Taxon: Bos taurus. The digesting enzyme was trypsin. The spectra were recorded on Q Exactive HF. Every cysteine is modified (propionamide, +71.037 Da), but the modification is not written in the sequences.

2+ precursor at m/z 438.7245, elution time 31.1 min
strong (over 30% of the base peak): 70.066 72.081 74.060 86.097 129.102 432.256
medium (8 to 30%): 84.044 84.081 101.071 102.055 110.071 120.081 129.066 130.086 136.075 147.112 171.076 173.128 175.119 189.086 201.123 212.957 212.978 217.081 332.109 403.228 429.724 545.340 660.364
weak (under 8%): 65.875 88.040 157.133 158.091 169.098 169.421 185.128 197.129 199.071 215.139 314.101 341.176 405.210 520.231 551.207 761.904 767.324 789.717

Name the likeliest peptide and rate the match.
1) TDDLGSLR (0.98)

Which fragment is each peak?
y1 (175.12); y4 (432.26); y5 (545.34); y6 (660.36); b2 (217.08); b3 (332.11); y1-NH3 (158.09); b2-H2O (199.07); b3-H2O (314.10); a1 (74.06); a2 (189.09); int. SL-CO (173.13); int. SL (201.12); immonium L/I (86.10); immonium D (88.04)

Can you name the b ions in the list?
b2 and b3.